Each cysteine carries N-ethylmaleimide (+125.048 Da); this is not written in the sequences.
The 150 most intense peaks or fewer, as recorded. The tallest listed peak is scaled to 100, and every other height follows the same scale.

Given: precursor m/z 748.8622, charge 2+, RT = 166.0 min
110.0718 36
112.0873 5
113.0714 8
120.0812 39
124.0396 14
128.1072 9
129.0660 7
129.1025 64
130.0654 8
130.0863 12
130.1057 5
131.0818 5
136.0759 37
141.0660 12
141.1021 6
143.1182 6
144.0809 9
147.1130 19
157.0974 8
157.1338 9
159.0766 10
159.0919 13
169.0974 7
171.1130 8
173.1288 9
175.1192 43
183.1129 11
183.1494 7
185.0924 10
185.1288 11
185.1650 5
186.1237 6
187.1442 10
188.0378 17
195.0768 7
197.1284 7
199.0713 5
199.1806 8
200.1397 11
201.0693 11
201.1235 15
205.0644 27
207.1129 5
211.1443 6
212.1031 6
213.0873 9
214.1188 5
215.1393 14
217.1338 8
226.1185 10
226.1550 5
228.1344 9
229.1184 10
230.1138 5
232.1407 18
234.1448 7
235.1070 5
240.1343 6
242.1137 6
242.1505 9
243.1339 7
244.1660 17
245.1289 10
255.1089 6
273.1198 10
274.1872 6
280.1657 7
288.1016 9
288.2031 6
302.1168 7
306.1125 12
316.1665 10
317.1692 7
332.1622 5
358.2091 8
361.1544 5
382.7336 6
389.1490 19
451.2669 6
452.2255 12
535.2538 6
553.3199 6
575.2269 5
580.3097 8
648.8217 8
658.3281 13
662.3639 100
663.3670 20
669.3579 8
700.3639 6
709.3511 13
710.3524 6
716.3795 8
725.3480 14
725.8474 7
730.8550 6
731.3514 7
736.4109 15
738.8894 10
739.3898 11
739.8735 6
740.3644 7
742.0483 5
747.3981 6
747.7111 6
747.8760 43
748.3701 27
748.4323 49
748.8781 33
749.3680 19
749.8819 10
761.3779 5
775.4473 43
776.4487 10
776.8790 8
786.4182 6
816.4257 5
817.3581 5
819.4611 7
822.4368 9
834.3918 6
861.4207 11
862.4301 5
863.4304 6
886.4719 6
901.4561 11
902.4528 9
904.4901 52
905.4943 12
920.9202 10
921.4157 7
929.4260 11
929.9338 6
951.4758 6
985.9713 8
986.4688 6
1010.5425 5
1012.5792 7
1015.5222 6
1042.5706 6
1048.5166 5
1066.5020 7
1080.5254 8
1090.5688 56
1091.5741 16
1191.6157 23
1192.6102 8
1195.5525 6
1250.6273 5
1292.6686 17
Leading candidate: GM(+15.99)TTWELPLGYGR
Confidence: confident
Chemical formula: C67H101N17O20S | Precursor mass error: -2.1 ppm | Intensity explained: 32% | Cleavages seen: 9 of 12 | Precursor neutral mass: 1495.710 Da
Peaks accounted for: 175.12: y(1), 232.14: y(2), 452.23: y(4), 662.36: y(6), 775.45: y(7), 904.49: y(8), 1090.57: y(9), 1191.62: y(10), 1292.67: y(11), 205.06: b(2), 306.11: b(3), 886.47: y(8)-H2O, 141.07: b(2)-CH4SO, 242.11: b(3)-CH4SO, 288.10: b(3)-H2O, 389.15: b(4)-H2O, 575.23: b(5)-H2O, 817.36: b(7)-H2O, 112.09: Imm-R-NH3, 136.08: Imm-Y, 159.09: Imm-W, 663.37: y(6) isotope, 776.45: y(7) isotope, 905.49: y(8) isotope, 1091.57: y(9) isotope, 1192.61: y(10) isotope

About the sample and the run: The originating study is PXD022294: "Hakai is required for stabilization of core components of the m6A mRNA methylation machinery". The sample under study is from Drosophila melanogaster. The sample: strain: S2R+; material: cells; genotype: control knockdown (lacZ dsRNA). The protease used was trypsin. Fragmentation was carried out by HCD, with Q Exactive Plus as the instrument.